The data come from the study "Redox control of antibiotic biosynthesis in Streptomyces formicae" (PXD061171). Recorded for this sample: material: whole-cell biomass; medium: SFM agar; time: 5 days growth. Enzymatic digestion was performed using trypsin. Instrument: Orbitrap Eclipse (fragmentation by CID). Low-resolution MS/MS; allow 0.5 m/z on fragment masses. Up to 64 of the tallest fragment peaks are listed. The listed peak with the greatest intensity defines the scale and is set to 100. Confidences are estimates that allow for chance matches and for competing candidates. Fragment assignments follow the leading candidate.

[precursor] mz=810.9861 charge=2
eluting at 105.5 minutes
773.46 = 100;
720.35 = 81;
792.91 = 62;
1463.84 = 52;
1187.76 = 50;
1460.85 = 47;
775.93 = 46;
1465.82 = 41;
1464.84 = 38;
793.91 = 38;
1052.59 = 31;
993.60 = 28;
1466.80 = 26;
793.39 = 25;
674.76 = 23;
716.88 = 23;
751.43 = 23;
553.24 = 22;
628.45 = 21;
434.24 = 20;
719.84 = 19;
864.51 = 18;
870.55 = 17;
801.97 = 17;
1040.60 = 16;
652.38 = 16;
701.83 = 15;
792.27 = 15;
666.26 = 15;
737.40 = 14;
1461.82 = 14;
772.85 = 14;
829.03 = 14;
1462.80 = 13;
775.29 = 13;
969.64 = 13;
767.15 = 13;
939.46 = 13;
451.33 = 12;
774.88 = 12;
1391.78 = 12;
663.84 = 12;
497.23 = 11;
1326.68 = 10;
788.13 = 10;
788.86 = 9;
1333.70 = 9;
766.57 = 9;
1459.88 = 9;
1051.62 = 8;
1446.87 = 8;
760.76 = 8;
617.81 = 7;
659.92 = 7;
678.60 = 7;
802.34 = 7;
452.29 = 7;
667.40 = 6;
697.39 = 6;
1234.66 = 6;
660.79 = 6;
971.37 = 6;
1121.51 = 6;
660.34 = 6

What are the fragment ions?
mz,ion
1187.76,y10
993.60,b6
751.43,b4
553.24,a2
628.45,y5
434.24,b1
864.51,b5
870.55,y7
801.97,prec-H2O(2+)
1040.60,y9
652.38,b3
969.64,y8
1333.70,b9
1446.87,b10
1234.66,b8
1121.51,b7

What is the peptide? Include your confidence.
(tmtpro)-EFAVLEQLVLR, confident, 99%

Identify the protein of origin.
Two-component response regulator (KY5_5520, A0A291QG52), residues 155 to 165.

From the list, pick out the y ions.
y5, y7, y8, y9 and y10.

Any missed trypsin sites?
It has none.